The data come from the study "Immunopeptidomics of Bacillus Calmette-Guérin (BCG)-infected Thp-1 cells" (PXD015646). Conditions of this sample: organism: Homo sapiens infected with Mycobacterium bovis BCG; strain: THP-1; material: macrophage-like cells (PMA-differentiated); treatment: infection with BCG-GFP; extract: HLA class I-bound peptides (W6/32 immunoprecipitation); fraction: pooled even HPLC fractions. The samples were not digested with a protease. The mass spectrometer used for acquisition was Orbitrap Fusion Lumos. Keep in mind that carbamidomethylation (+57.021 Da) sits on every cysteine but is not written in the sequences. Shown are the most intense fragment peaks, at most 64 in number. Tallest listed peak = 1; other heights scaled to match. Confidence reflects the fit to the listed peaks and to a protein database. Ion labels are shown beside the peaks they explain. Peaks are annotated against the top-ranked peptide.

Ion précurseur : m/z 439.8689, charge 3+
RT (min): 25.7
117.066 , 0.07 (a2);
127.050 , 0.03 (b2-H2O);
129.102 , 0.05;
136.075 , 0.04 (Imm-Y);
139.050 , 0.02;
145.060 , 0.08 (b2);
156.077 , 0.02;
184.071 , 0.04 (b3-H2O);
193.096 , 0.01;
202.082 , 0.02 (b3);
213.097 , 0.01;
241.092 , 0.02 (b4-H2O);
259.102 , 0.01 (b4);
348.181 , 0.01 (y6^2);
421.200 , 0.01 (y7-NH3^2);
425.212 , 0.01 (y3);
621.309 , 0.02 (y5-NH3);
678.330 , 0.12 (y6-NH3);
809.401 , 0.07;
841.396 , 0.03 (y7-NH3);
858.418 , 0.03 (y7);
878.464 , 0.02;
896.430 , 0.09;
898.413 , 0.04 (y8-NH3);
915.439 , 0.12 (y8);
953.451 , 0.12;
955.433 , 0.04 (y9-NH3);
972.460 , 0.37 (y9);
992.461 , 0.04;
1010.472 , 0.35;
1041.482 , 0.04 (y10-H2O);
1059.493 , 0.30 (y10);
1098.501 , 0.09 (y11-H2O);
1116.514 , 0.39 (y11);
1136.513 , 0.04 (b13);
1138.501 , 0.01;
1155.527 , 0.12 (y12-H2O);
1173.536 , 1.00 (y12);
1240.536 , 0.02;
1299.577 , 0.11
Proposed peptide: GSGGSGGYGGRSRY (prob. 99%)
Mods: none
Molecular formula: C53H80N20O20
Monoisotopic mass: 1316.5858 Da
Mass error: -0.7 ppm
Bonds covered: 9 of 13
Precursor neutral mass: 1316.585 Da